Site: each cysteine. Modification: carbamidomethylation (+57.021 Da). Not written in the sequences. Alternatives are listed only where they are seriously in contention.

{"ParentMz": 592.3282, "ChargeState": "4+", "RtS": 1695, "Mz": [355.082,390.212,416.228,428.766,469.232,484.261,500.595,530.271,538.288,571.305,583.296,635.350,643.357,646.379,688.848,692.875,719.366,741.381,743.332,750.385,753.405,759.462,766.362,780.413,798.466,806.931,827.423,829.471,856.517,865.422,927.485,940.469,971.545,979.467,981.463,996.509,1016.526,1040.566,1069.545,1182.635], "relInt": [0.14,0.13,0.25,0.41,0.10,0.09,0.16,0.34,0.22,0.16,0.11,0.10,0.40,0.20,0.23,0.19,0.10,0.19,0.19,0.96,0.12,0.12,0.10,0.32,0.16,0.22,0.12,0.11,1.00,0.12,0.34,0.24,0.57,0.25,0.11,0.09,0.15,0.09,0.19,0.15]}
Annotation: 646.38 (y5), 759.46 (y6 +I), 856.52 (y7 +P), 428.77 (y7^2), 971.55 (y8 +D), 571.31 (b5), 1182.64 (b11), 469.23 (internal-PIEE)
Best hit: ILESQKPSLGENVDPIEELKK (prob. 90%)
Formula: C104H176N26O36
Monoisotopic mass: 2365.2741 Da
Precursor error: +4.1 ppm
Matched intensity: 29%
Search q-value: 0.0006
Measured neutral mass: 2365.284 Da
Stretches of unproven order: I1-Q5, K6-E11, N12-V13, E17-K21
Probably co-isolated: YLDDKTIFHLNPSGR, 3+, precursor 592.65. Ions: 416.23 (y4), 530.27 (y5), 643.36 (y6), 780.41 (y7), 927.49 (y8), 996.51 (b8), 1040.57 (y9)

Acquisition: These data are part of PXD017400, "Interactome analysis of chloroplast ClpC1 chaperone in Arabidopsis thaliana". The sample comes from Arabidopsis thaliana. The sample was digested using trypsin. Instrument = Q Exactive.